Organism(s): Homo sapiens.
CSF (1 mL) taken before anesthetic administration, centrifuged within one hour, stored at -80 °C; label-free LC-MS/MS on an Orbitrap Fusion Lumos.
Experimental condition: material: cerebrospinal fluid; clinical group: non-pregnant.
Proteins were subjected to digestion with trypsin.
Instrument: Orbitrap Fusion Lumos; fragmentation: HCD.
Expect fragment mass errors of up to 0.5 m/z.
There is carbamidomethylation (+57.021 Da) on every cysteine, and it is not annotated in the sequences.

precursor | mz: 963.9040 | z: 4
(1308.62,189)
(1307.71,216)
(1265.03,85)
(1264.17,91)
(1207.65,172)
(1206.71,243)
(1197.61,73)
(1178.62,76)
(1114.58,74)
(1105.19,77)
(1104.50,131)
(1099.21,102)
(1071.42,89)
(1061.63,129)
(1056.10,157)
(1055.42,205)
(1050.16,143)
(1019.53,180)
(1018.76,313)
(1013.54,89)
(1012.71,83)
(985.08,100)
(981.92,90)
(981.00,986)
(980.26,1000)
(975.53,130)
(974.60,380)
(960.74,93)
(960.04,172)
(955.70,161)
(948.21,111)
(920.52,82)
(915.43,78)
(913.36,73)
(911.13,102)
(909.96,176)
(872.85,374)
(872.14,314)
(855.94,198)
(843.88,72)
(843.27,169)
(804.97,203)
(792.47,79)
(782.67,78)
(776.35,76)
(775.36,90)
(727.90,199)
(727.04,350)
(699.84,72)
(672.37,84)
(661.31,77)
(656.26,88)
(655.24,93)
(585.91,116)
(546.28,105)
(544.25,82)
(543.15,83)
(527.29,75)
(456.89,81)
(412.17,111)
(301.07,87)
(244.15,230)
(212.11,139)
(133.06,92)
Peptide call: DQGNQEQDPNISNGEEEEEKEPGEVGTHN[Deamidated]DNQER
Match confidence: 0.90
Mods: deamidation on N29
Calculated monoisotopic mass: 3851.5862 Da
Mass error: +0.2 ppm
Cleavages seen: 18 of 33
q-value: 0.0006
Residues the ladder does not order: D1-Q2, N4-Q5, P9-N10, N13-G14, K20-E24, G26-T27, H28-N29, N31-R34
Assigned peaks:
980.26 y(26)+++
872.14 y(23)+++
1018.76 y(27)+++
244.15 b(2)+
1307.71 y(23)++
855.94 y(15)++
909.96 y(24)+++
843.27 y(22)+++
585.91 y(10)++
546.28 y(4)+
985.08 y(17)++
655.24 b(6)-NH3+
1264.17 y(22)++
1071.42 y(9)+
301.07 b(3)+
672.37 b(6)+
543.15 b(5)+
920.52 y(16)++
915.43 b(8)+
1105.19 y(19)-H2O++
661.31 y(5)+
1178.62 y(20)++
913.36 y(7)+